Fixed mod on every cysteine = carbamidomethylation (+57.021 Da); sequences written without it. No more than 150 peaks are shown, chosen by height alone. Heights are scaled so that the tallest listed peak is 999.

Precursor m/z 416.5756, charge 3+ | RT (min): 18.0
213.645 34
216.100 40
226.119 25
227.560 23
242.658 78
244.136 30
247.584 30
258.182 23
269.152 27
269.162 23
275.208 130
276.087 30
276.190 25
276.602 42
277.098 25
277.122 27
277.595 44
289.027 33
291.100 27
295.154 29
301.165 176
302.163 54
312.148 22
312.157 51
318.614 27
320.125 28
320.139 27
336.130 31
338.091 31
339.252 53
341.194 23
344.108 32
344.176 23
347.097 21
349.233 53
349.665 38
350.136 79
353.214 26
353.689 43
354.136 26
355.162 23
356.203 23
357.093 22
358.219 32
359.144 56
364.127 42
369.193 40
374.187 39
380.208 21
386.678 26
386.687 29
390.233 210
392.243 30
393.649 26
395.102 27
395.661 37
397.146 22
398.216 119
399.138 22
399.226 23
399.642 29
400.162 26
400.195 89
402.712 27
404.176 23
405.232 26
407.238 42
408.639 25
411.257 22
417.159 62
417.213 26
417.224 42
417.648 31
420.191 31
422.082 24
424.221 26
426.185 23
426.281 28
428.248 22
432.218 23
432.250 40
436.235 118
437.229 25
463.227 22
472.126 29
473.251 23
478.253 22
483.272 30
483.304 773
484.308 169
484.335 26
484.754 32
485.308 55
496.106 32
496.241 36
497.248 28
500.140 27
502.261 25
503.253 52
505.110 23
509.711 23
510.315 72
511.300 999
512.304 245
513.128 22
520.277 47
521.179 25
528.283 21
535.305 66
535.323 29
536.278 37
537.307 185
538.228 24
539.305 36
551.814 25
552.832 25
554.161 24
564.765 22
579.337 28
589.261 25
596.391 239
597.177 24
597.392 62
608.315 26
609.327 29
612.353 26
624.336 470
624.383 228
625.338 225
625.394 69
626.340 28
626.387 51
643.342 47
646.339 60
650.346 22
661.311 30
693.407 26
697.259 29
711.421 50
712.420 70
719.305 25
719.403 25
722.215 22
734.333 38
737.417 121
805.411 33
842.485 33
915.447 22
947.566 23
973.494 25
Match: GSRPLLSFDKK - 0.99
Precursor error: +1.3 ppm | Explained intensity: 55% | Backbone bonds with an ion: 7 of 10 | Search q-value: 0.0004
Peak identities: 511.300 b5; 483.304 a5; 624.336 y5; 512.304 b5 M+1; 596.391 a6; 624.383 b6; 625.338 y5 M+1; 390.233 y3; 537.307 y4; 301.165 b3; 484.308 a5 M+1; 275.208 y2; 737.417 y6; 398.216 b4; 350.136 internal-SFD; 597.392 a6 M+1; 485.308 a5 M+2; 711.421 b7; 520.277 y4-NH3; 626.340 y5 M+2; 269.152 y4 2+; 693.407 b7-H2O; 719.403 y6-H2O; 973.494 b9; 258.182 y2-NH3; 341.194 internal-SRP; 947.566 y8; 478.253 b9-H2O 2+; 411.257 internal-PLLS; 380.208 b4-H2O

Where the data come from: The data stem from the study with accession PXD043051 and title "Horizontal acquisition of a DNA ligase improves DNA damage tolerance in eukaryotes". The sample material stems from Adineta vaga. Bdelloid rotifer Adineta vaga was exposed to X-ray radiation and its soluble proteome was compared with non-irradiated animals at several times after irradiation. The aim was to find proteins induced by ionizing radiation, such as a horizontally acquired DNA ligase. The sample: material: whole animal soluble protein extract. Proteins were digested with trypsin. The data come from timsTOF Pro.